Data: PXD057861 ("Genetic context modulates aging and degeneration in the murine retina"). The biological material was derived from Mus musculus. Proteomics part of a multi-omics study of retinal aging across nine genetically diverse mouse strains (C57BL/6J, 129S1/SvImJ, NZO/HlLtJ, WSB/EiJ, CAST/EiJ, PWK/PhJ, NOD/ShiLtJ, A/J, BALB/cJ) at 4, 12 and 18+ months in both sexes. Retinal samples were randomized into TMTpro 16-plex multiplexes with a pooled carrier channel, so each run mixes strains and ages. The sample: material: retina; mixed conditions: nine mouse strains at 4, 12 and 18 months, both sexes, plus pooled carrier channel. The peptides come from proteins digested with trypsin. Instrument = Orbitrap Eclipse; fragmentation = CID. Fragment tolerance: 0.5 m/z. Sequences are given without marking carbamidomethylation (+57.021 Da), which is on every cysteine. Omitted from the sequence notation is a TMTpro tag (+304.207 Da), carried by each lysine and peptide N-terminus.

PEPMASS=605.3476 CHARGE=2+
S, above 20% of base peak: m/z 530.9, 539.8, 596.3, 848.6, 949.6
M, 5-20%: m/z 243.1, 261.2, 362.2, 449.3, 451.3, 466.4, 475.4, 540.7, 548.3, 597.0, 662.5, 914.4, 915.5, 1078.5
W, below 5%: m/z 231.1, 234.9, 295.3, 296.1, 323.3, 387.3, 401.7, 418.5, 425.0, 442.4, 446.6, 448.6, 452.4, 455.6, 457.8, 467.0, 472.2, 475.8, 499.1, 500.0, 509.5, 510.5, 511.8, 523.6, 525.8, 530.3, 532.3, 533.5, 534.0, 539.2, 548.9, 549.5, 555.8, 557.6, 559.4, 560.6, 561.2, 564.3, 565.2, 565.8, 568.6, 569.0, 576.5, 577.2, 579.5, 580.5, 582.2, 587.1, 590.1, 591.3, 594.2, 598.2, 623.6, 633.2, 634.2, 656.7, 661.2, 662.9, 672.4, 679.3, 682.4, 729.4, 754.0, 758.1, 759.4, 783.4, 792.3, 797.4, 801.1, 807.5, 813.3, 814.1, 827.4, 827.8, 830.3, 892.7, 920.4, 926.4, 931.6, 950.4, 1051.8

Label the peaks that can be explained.
261.2 y2+ +EL, 362.2 y3+ +T, 548.3 y4+ +W, 679.3 y5+ +M, 662.5 b3+ +ILM, 848.6 b4+ +W, 949.6 b5+ +T, 1078.5 b6+ +E, 243.1 y2-H2O+, 596.3 prec-H2O++

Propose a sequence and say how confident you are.
ILMWTEL
Chance of being right: 99%